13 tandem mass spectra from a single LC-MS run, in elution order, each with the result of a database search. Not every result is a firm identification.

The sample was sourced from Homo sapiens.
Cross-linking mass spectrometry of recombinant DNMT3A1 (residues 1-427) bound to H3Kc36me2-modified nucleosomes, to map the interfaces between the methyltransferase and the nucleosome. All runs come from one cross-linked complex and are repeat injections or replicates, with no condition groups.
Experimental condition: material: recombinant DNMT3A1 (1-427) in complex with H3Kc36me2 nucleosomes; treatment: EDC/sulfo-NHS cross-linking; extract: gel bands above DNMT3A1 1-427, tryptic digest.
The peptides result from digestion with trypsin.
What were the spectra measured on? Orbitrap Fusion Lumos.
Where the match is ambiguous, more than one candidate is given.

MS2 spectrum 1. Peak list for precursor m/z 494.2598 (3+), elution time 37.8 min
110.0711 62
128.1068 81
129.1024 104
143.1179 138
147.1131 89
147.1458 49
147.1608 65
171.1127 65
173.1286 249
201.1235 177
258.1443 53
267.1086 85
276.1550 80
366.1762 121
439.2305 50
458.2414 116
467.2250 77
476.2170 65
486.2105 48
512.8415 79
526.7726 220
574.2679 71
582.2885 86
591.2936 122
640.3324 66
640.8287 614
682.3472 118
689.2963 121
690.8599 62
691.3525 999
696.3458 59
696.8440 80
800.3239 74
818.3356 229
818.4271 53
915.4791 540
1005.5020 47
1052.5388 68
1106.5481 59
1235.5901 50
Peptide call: VTVEHPDK[+57.0215]LEEK
Probability: 0.45
Other candidates: VTVEHPD[+57.0215]KLEEK [0.15]; VTVEHPDKLE[+57.0215]EK [0.15]
Same sequence; the site is what is uncertain.
Interpreted peaks under the best match: {"y_1+": 147.1131, "y_2+": 276.1550, "y_6+": 818.4271, "y_7+": 915.4791, "y_7++": 458.2414, "y_8+": 1052.5388, "y_8++": 526.7726, "y_9++": 591.2936, "y_10++": 640.8287, "y_11++": 691.3525, "b_2+": 201.1235, "y_1-H2O+": 129.1024, "y_2-H2O+": 258.1443, "y_9-H2O++": 582.2885, "y_11-H2O++": 682.3472, "a_2+": 173.1286, "int. EH": 267.1086, "int. VEH": 366.1762, "int. TVEH": 467.2250, "int. PDK[+57.0215]LE": 640.3324, "imm. H": 110.0711}

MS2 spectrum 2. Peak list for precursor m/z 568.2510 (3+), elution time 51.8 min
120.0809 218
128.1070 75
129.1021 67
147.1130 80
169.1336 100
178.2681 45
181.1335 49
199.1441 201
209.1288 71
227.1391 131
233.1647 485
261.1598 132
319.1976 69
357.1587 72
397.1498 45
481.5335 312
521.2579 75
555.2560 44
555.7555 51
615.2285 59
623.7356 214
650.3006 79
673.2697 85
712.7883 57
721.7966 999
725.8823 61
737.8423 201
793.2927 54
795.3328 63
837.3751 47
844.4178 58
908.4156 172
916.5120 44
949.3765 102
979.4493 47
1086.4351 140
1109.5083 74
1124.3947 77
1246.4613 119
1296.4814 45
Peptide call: LFPVC[+57.0215]HD[-18.0106]SDESDTAK
Probability: 0.30
Other candidates: LFPVC[+57.0215]HDSD[-18.0106]ESDTAK [0.30]; LFPVC[+57.0215]HDS[-18.0106]DESDTAK [0.25]
Same sequence; the site is what is uncertain.
Interpreted peaks under the best match: {"y_1+": 147.1130, "y_3+": 319.1976, "y_5+": 521.2579, "y_6+": 650.3006, "y_9+": 949.3765, "y_10+": 1086.4351, "y_11+": 1246.4613, "y_11++": 623.7356, "y_12++": 673.2697, "y_13++": 721.7966, "y_13+++": 481.5335, "y_14++": 795.3328, "b_2+": 261.1598, "y_1-H2O+": 129.1021, "y_11-NH3++": 615.2285, "y_13-H2O++": 712.7883, "a_2+": 233.1647, "int. PVC[+57.0215]": 357.1587, "imm. F": 120.0809}

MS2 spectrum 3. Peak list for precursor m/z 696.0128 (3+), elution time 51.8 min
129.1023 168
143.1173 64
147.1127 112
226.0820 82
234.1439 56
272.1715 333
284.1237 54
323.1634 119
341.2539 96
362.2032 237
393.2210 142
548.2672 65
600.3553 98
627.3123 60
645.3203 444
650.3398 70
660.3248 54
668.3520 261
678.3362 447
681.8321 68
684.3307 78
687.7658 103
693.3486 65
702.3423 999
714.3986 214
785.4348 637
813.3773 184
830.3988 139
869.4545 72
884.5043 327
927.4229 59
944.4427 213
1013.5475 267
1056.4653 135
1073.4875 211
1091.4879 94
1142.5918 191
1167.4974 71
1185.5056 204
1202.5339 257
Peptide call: KVIAGMNAVEENQGPGESQK
Probability: 0.99
Error: +0.2 ppm
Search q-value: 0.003
Peptide ends: one end was not made by the enzyme
Order not fixed by the main ion series: K1-I3, A4-M6, G16-E17, S18-Q19
Interpreted peaks: {"y_1+": 147.1127, "y_3+": 362.2032, "y_5+": 548.2672, "y_6+": 645.3203, "y_6++": 323.1634, "y_7+": 702.3423, "y_8+": 830.3988, "y_9+": 944.4427, "y_10+": 1073.4875, "y_11+": 1202.5339, "b_3+": 341.2539, "b_6+": 600.3553, "b_7+": 714.3986, "b_8+": 785.4348, "b_8++": 393.2210, "b_9+": 884.5043, "b_10+": 1013.5475, "b_11+": 1142.5918, "y_1-H2O+": 129.1023, "y_6-H2O+": 627.3123, "y_7-H2O+": 684.3307, "y_8-NH3+": 813.3773, "y_9-NH3+": 927.4229, "y_10-NH3+": 1056.4653, "y_11-NH3+": 1185.5056, "int. PGE": 284.1237}

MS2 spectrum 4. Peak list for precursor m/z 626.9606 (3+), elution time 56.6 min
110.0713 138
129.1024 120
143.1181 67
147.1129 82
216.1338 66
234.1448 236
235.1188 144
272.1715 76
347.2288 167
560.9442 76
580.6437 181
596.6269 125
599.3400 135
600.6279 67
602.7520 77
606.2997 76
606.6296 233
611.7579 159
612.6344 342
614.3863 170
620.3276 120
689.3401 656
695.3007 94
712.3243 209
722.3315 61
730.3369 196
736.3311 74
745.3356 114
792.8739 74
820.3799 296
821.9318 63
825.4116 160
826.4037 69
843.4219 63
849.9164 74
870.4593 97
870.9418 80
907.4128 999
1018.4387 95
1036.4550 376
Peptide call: not identified

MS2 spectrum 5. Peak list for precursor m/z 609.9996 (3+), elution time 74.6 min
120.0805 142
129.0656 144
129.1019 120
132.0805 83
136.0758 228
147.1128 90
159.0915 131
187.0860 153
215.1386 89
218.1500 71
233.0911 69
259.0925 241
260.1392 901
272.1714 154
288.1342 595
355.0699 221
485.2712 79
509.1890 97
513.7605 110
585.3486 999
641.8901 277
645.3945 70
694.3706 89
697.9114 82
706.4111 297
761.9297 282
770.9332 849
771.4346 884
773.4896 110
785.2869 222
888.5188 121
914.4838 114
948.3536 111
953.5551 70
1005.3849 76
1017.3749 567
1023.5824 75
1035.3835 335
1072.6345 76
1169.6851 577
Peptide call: TWEEIPALDKELK[+57.0215]AK
Probability: 0.50
Other candidates: TWEEIPALDKE[+57.0215]LKAK [0.20]
Same sequence; the site is what is uncertain.
Interpreted peaks under the best match: {"y_1+": 147.1128, "y_2+": 218.1500, "y_5+": 645.3945, "y_6+": 773.4896, "y_7+": 888.5188, "y_9+": 1072.6345, "y_10+": 1169.6851, "y_10++": 585.3486, "y_11++": 641.8901, "y_12++": 706.4111, "y_13++": 770.9332, "b_2+": 288.1342, "y_1-H2O+": 129.1019, "y_13-H2O++": 761.9297, "a_2+": 260.1392, "int. EE": 259.0925, "imm. W": 159.0915, "y_13++ isotope": 771.4346}

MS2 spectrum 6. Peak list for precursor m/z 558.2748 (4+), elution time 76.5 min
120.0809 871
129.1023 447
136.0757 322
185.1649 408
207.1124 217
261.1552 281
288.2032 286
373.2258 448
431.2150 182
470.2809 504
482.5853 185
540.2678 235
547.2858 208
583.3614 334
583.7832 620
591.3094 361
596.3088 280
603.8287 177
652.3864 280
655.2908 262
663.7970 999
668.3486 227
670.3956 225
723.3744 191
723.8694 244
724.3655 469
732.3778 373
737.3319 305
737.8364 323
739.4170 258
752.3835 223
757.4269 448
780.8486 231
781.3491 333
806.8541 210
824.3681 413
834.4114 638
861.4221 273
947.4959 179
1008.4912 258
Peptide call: KLMPLSSFC[+57.0215]SAFHQATYNK
Probability: 0.99
Error: -0.4 ppm
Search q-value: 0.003
Peptide ends: one end was not made by the enzyme
Order not fixed by the main ion series: K1-M3, A15-Y17, N18-K19
Interpreted peaks: {"y_2+": 261.1552, "y_5+": 596.3088, "y_6+": 724.3655, "y_7+": 861.4221, "y_7++": 431.2150, "y_8+": 1008.4912, "y_9++": 540.2678, "y_10++": 583.7832, "y_11++": 663.7970, "y_12++": 737.3319, "y_13++": 780.8486, "y_14++": 824.3681, "b_3+": 373.2258, "b_4+": 470.2809, "b_5+": 583.3614, "b_6+": 670.3956, "b_7+": 757.4269, "y_1-H2O+": 129.1023, "y_11-NH3++": 655.2908, "b_6-H2O+": 652.3864, "b_7-H2O+": 739.4170, "imm. F": 120.0809, "imm. Y": 136.0757, "y_12++ isotope": 737.8364, "y_13++ isotope": 781.3491}

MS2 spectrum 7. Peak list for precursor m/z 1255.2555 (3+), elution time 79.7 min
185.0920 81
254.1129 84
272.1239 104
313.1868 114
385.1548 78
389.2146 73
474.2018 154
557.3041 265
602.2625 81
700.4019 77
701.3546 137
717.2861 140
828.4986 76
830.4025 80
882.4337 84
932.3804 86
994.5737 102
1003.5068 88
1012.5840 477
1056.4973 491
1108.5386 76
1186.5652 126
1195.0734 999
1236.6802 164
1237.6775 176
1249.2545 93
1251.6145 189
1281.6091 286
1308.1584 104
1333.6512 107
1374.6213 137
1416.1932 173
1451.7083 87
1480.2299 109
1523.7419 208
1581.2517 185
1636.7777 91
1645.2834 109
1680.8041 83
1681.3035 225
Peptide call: SPSMAQDSGASELLPN[-17.0265]GDLEKRSEPQPEEGSPAGGQK
Probability: 0.30
Interpreted peaks: {"y_4+": 389.2146, "y_6+": 557.3041, "y_8+": 701.3546, "y_9+": 830.4025, "y_11+": 1056.4973, "y_13+": 1281.6091, "y_33++": 1681.3035, "b_2+": 185.0920, "b_3+": 272.1239, "b_5+": 474.2018, "b_6+": 602.2625, "b_7+": 717.2861, "b_10+": 932.3804, "b_14+": 1374.6213, "y_17-H2O++": 882.4337, "y_19-H2O++": 1003.5068, "y_23-H2O++": 1186.5652, "b_3-H2O+": 254.1129, "b_4-H2O+": 385.1548, "precursor-H2O+++": 1249.2545}

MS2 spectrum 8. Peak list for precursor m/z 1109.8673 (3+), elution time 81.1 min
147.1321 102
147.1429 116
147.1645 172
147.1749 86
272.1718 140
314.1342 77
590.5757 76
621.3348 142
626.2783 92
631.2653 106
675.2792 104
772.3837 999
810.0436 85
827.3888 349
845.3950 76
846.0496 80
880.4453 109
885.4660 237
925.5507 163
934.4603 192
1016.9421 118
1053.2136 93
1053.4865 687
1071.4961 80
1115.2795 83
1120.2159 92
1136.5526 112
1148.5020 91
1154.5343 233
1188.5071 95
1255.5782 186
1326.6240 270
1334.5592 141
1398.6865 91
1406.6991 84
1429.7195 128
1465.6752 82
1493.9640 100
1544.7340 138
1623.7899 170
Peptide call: no peptide assigned

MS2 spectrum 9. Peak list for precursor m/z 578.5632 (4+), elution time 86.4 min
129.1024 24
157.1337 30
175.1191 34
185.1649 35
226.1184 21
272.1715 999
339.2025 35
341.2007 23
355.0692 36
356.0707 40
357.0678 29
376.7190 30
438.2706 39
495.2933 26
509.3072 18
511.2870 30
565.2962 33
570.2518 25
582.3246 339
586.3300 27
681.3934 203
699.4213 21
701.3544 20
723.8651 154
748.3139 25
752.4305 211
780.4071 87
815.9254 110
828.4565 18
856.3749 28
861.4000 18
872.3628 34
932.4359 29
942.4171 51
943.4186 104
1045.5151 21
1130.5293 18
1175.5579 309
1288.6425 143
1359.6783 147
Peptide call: DKPLGAVALKSYEE[-18.0106]ELAKDPR
Probability: 0.30
Other candidates: DKPLGAVALKSYE[-18.0106]EELAKDPR [0.30]; DKPLGAVALKS[-18.0106]YEEELAKDPR [0.25]
Same sequence; the site is what is uncertain.
Interpreted peaks under the best match: {"y_1+": 175.1191, "y_2+": 272.1715, "y_5+": 586.3300, "y_6+": 699.4213, "y_7+": 828.4565, "y_12++": 723.8651, "y_13++": 780.4071, "y_14++": 815.9254, "b_5+": 511.2870, "b_6+": 582.3246, "b_7+": 681.3934, "b_7++": 341.2007, "b_8+": 752.4305, "b_8++": 376.7190, "b_2-H2O+": 226.1184, "b_6-NH3+": 565.2962, "int. PLGA": 339.2025, "int. PLGAV": 438.2706, "int. PLGAVA": 509.3072}

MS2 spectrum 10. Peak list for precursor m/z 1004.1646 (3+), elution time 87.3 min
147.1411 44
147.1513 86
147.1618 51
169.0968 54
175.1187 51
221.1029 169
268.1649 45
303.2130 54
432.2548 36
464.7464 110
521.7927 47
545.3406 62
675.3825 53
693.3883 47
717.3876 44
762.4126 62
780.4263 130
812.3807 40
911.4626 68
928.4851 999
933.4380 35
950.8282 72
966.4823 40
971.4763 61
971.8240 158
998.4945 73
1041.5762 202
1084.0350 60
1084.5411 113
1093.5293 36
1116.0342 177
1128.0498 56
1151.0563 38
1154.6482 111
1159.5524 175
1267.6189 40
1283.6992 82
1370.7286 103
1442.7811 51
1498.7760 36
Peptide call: D[-18.0106]PAVISKSPSM[+15.9949]AQDSGASELLPNGDLEKR
Probability: 0.20
Other candidates: DPAVIS[-18.0106]KSPSM[+15.9949]AQDSGASELLPNGDLEKR [0.15]
Same sequence; the site is what is uncertain.
Interpreted peaks under the best match: {"y_1+": 175.1187, "y_2+": 303.2130, "y_3+": 432.2548, "y_4+": 545.3406, "y_6+": 717.3876, "y_8+": 928.4851, "y_8++": 464.7464, "y_9+": 1041.5762, "y_10+": 1154.6482, "y_11+": 1283.6992, "y_12+": 1370.7286, "y_14+": 1498.7760, "y_21++": 1116.0342, "y_22++": 1159.5524, "y_28+++": 971.8240, "b_7+": 693.3883, "b_8+": 780.4263, "y_8-NH3+": 911.4626, "y_21-CH4SO++": 1084.0350, "b_7-H2O+": 675.3825, "b_8-H2O+": 762.4126, "b_11-H2O+": 1093.5293, "precursor-NH3+++": 998.4945, "int. PA": 169.0968, "int. PAV": 268.1649, "y_21-CH4SO++ isotope": 1084.5411}

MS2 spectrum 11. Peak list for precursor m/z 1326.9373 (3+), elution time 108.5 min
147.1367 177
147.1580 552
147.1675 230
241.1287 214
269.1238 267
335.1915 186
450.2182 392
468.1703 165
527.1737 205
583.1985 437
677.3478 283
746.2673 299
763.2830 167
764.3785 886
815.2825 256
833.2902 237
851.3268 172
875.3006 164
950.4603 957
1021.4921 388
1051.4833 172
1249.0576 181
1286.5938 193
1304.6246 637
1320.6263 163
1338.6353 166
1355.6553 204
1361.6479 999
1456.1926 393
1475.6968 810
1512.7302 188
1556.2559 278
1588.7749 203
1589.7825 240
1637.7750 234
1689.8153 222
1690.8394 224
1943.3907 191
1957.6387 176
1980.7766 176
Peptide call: MNADTDYSIAEAAFNK[+42.0106]GETAM[+15.9949]TINGPWAWSNIDTSK
Probability: 0.75
Other candidates: M[+15.9949]NADTDYSIAEAAFNK[+42.0106]GETAMTINGPWAWSNIDTSK [0.10]
Same sequence; the site is what is uncertain.
Interpreted peaks under the best match: {"y_3+": 335.1915, "y_4+": 450.2182, "y_6+": 677.3478, "y_7+": 764.3785, "y_8+": 950.4603, "y_9+": 1021.4921, "y_11+": 1304.6246, "y_12+": 1361.6479, "y_13+": 1475.6968, "y_14+": 1588.7749, "y_15+": 1689.8153, "int. NGP": 269.1238, "y_14+ isotope": 1589.7825}

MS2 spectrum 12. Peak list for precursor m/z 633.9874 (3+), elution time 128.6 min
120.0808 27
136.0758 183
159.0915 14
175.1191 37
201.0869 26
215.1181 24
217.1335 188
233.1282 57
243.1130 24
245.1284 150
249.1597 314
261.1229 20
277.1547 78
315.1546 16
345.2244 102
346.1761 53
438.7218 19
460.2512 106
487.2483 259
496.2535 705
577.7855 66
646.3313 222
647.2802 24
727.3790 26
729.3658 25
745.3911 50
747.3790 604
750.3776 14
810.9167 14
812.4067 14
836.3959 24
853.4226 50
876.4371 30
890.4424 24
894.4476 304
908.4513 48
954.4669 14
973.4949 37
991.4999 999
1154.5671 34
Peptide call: [+42.0106]-AFQDKLYPFTWDAVR with an M+1 precursor
Probability: 0.95
Order not fixed by the main ion series: A1-F2, Q3-L6, A13-V14
Interpreted peaks: {"y_1+": 175.1191, "y_3+": 345.2244, "y_4+": 460.2512, "y_5+": 646.3313, "y_6+": 747.3790, "y_7+": 894.4476, "y_8+": 991.4999, "y_8++": 496.2535, "y_9+": 1154.5671, "y_9++": 577.7855, "b_2+": 261.1229, "b_6+": 745.3911, "b_7+": 908.4513, "y_5-NH3++": 315.1546, "y_6-H2O+": 729.3658, "y_7-H2O+": 876.4371, "y_7-H2O++": 438.7218, "y_8-H2O+": 973.4949, "y_8-H2O++": 487.2483, "y_13-H2O++": 810.9167, "b_2-H2O+": 243.1130, "b_6-H2O+": 727.3790, "b_7-H2O+": 890.4424, "a_2+": 233.1282, "int. PF-CO": 217.1335, "int. PF": 245.1284, "int. LY-CO": 249.1597, "int. LY": 277.1547, "int. PFT": 346.1761, "int. PFTWD": 647.2802, "imm. F": 120.0808, "imm. Y": 136.0758, "imm. W": 159.0915}

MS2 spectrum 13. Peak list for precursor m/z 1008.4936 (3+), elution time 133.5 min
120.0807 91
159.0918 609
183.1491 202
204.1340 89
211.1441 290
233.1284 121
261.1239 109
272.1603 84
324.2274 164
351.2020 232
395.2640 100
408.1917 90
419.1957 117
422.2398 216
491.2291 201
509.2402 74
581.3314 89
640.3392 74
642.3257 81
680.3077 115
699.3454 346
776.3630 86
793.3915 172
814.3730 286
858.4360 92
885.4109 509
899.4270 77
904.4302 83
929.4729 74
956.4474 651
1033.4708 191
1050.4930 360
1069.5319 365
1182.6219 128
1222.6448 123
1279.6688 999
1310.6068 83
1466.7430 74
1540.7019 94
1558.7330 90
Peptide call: no confident match